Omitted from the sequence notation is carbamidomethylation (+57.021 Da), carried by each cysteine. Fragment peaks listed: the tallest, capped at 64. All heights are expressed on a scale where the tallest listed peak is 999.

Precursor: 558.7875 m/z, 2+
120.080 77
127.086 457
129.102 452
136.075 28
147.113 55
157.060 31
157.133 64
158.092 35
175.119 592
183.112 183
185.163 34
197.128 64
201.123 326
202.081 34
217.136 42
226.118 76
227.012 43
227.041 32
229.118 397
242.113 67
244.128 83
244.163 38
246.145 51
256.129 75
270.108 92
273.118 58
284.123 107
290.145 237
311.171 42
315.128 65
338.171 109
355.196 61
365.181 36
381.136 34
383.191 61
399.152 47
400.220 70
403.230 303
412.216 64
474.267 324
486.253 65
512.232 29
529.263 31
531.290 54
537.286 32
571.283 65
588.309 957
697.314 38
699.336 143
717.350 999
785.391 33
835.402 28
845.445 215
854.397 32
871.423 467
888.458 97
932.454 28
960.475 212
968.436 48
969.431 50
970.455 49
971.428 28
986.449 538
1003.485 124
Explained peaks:
- 175.119: y1
- 290.145: y2
- 403.230: y3
- 474.267: y4
- 588.309: y5
- 717.350: y6
- 888.458: y7
- 1003.485: y8
- 229.118: b2
- 400.220: b3
- 529.263: b4
- 158.092: y1-NH3
- 273.118: y2-NH3
- 571.283: y5-NH3
- 699.336: y6-H2O
- 871.423: y7-NH3
- 986.449: y8-NH3
- 383.191: b3-NH3
- 512.232: b4-NH3
- 256.129: b4-H2O²⁺
- 697.314: b6-NH3
- 201.123: a2
- 315.128: int ENA
Assignment: LDK[Carbamyl]ENAIDR (prob. 40%) / LDK[Carbamyl]ENALDR (prob. 40%) / [Carbamyl]-LDKENAIDR (prob. 10%)

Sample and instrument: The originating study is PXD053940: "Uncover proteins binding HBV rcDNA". In terms of species, the sample is from Homo sapiens. Experimental condition: strain: HepG2-NTCP-K7; material: cell extract; time: 5 min; extract: streptavidin bead pull-down, urea elution. The protease used was trypsin. Measured on Orbitrap Exploris 480 (HCD).